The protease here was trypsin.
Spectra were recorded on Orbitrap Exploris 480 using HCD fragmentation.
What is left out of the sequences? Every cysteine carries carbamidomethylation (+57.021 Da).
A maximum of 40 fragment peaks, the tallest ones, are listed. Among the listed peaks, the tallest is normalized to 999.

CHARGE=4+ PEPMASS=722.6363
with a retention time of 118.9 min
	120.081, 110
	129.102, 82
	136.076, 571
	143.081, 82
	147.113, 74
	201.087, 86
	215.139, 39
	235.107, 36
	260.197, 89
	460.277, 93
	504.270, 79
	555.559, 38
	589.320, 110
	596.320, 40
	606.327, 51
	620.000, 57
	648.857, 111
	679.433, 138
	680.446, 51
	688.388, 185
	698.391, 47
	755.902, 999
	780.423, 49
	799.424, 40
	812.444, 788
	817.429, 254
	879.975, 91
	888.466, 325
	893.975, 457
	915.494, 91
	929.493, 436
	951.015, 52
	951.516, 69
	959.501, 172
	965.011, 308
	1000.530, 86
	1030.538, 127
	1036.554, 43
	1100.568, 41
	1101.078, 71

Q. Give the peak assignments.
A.
  147.113 y1 +K
  260.197 y2 +L
  460.277 y4 +AE
  589.320 y5 +E
  688.388 y6 +V
  817.429 y7 +E
  888.466 y8 +A
  959.501 y9 +A
  1030.538 y10 +A
  648.857 b12 2+
  698.391 b13 2+ +V
  755.902 b14 2+ +D
  504.270 b14 3+
  812.444 b15 2+ +I
  893.975 b16 2+ +Y
  596.320 b16 3+
  929.493 b17 2+ +A
  620.000 b17 3+
  965.011 b18 2+ +A
  1000.530 b19 2+ +A
  1100.568 b21 2+ +AE
  129.102 y1-H2O
  799.424 y7-H2O
  143.081 AA internal
  201.087 AE internal
  215.139 LT internal
  235.107 YA internal
  136.076 immonium Y
  1101.078 b21 2+ M+1

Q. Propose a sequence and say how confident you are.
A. {"LADARGLRDLTNVDIYAAAAEVEAELK": "99%"}

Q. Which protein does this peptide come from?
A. E3 ubiquitin-protein transferase MAEA (LOC113507212, A0A7E5WZK1), residues 151 to 177.

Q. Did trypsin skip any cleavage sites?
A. 2 missed: after R5 and R8.

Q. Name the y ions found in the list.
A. y1, y2, y4, y5, y6, y7, y8, y9 and y10.

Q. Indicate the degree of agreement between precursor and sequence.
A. A theoretical m/z of 722.6345 puts the error at +2.6 ppm.